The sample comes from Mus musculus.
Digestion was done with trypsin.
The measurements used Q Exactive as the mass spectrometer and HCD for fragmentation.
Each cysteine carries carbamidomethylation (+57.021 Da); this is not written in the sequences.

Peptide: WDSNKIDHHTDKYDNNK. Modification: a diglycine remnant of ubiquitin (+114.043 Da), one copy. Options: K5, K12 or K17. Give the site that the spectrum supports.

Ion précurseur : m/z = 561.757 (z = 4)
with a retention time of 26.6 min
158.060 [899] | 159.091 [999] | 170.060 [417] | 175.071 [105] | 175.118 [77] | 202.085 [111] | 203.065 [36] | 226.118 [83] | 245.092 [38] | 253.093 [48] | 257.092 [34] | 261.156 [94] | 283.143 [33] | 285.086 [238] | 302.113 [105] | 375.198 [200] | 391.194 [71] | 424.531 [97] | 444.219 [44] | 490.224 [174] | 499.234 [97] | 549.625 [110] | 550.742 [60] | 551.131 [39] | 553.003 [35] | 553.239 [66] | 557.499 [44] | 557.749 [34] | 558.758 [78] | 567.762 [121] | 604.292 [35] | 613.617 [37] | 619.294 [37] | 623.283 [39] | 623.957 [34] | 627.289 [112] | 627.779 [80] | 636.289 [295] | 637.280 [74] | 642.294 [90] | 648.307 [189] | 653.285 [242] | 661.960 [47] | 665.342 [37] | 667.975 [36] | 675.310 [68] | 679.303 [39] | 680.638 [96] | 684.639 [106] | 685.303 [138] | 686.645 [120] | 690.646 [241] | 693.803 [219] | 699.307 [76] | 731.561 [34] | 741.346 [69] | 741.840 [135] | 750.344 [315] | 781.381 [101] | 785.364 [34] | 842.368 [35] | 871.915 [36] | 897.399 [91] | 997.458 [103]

Site = K5; peptide = WDSNK(+114.04)IDHHTDKYDNNK. What is seen for y10^2 at 636.289, y11^2 at 693.803 and y12^2 at 750.344 fits K5 and does not fit K12. The ions y10^2 at 636.289, y5 at 653.285 and y12^2 at 750.344 fit K5 and not K17.

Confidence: very high
Labelled peaks: 159.091 imm(W); 175.071 internal-DS-CO; 203.065 internal-DS; 253.093 internal-DH; 261.156 y2; 302.113 b2; 375.198 y3; 391.194 y6^2; 424.531 y10^3; 444.219 internal-SNK(+114.04); 490.224 y4; 499.234 y8^2; 557.499 p-NH3^4; 557.749 p-NH3^4 isotope; 558.758 y9-H2O^2; 567.762 y9^2; 619.294 y14^3; 627.289 y10-H2O^2; 627.779 y10-NH3^2; 636.289 y10^2; 648.307 y15^3; 653.285 y5; 661.960 b15^3; 686.645 y16^3; 693.803 y11^2; 741.346 y12-H2O^2; 741.840 y12-NH3^2; 750.344 y12^2; 781.381 y6; 997.458 y8